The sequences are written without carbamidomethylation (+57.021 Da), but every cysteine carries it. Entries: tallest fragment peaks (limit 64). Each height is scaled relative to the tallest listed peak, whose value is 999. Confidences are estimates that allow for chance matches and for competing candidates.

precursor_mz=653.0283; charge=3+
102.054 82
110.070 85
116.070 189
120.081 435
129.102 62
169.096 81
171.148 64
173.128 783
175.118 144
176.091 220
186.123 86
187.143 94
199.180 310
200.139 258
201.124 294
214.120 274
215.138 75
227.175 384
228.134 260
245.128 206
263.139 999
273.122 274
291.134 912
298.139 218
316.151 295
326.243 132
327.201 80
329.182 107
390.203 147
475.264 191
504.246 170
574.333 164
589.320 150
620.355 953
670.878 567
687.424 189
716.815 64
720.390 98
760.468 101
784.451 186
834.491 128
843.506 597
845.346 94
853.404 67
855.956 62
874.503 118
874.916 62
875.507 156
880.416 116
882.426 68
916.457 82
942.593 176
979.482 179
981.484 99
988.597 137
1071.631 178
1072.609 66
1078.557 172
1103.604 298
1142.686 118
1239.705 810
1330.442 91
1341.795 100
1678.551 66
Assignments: y1+ +R at 175.118, y4+ +GKD at 475.264, y5+ +V at 574.333, y6+ +L at 687.424, y8+ +GV at 843.506, y10+ +EV at 1071.631, y12+ +PA at 1239.705, y12++ at 620.355, y13++ +T at 670.878, y15++ +NI at 784.451, b2+ +[+42.0106]-TF at 291.134, b3+ +V at 390.203, b4+ +N at 504.246, b2-H2O+ at 273.122, a1+ at 116.070, a2+ at 263.139, internal PA at 169.096, internal GK at 186.123, internal IT-CO at 187.143, internal NI-CO at 200.139, internal VN at 214.120, internal IT at 215.138, internal NI at 228.134, internal PAE at 298.139, internal VNI at 327.201, internal NIT at 329.182, immonium E at 102.054, immonium F at 120.081
What it could be:
- [+42.0106]-TFVNITPAEVGVLVGKDR (confidence 99%)
Modified residues: acetylation on the N-terminus
Theoretical neutral mass: 1956.0680 Da
Precursor mass error: -2.5 ppm
Protein match: Profilin-1 (PFN1, P07737)
Protein positions: 39-56
Neutral mass: 1956.063 Da
Stretches of unproven order: T1-F2, P7-A8, E9-V10, G11-V12, G15-D17

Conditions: This one is from Homo sapiens. Proteolysis was carried out with trypsin. Fragmentation technique: HCD.